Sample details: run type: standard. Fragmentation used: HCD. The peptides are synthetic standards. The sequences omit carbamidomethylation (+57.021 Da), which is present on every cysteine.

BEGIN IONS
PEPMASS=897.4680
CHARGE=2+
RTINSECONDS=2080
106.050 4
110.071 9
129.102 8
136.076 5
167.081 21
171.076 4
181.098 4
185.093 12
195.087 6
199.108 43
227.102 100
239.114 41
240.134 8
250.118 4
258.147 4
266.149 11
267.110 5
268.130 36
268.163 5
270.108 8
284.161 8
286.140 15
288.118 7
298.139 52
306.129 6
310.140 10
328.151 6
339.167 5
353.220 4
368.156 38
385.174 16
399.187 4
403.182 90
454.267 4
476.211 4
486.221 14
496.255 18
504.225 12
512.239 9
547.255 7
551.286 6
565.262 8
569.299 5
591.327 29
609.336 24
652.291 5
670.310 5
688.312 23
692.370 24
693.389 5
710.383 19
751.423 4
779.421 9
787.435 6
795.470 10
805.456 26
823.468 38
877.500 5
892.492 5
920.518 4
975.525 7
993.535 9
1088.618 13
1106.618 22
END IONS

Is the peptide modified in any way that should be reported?
No, there is none to report.

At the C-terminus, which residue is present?
Serine, written S.

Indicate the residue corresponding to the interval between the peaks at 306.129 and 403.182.
gap=97.053; residue=proline (P); residue mass=97.053

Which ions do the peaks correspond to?
y1+: 106.050
y3+: 306.129
y4+: 403.182
y5+: 504.225
y7+: 688.312
b2+: 239.114
b3+: 368.156
b4+: 496.255
b5+: 609.336
b6+: 710.383
b7+: 823.468
b8+: 920.518
b10+: 1106.618
y3-H2O+: 288.118
y4-H2O+: 385.174
y5-H2O+: 486.221
y7-H2O+: 670.310
b5-H2O+: 591.327
b6-H2O+: 692.370
b7-H2O+: 805.456
b10-H2O+: 1088.618
a7+: 795.470
internal PS-H2O: 167.081
internal TP-H2O: 181.098
internal PS: 185.093
internal TP: 199.108
internal PE: 227.102
internal EK-H2O: 240.134
internal EK: 258.147
internal PSV-H2O: 266.149
internal HE: 267.110
internal PST-H2O: 268.130
internal PSV: 284.161
internal PST: 286.140
internal PEA: 298.139
internal TPE-H2O: 310.140
internal TPE: 328.151
internal TPEA: 399.187
H immonium: 110.071

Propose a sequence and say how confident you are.
THEKITLPSVPSTPEAS, 0.99

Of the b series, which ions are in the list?
b2, b3, b4, b5, b6, b7, b8 and b10.

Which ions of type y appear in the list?
y1, y3, y4, y5 and y7.

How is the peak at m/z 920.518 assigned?
The peak at m/z 920.518 is assigned to b8+, which represents the first 8 residues (THEKITLP), charge 1+.

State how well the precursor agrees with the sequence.
The m/z should be 897.4676 in theory, so the error is +0.4 ppm.